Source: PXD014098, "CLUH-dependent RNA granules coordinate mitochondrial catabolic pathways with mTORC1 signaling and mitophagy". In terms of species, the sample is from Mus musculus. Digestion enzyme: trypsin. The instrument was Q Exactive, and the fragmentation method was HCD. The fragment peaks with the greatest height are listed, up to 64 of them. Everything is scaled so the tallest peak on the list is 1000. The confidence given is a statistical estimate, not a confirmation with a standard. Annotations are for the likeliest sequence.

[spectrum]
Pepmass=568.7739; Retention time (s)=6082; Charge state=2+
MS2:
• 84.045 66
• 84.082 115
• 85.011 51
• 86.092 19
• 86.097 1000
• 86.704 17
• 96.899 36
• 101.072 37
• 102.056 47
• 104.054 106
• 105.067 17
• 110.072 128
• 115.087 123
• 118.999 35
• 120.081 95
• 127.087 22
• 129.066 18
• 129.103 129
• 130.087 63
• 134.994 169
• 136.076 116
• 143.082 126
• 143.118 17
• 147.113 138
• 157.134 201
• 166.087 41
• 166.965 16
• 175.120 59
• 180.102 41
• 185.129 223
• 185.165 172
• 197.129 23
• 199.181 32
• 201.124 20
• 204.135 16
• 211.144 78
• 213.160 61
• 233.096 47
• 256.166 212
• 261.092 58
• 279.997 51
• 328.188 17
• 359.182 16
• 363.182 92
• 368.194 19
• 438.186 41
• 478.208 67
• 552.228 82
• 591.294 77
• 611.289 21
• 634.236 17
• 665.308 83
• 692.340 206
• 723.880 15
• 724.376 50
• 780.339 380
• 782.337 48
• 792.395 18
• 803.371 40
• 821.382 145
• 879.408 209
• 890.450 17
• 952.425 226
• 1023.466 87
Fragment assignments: 175.120 = y1, 363.182 = y3, 478.208 = y4, 591.294 = y5, 692.340 = y6, 821.382 = y7, 952.425 = y8, 1023.466 = y9, 185.129 = b2, 803.371 = y7-18, 157.134 = a2, 233.096 = int MQ(deam)-28, 261.092 = int MQ(deam), 86.097 = imm. L/I, 104.054 = imm. M
Candidate: IAMQ(deam)TLDMGR (very strong, 99%)
PTMs: deamidation on Q4
Formula: C46H81N13O16S2
Calculated monoisotopic mass: 1135.5366 Da
Share of listed intensity explained: 44%
Bond coverage: 8 of 9
Protein: Short-chain specific acyl-CoA dehydrogenase, mitochondrial (Acads, Q07417)
Organism: Mus musculus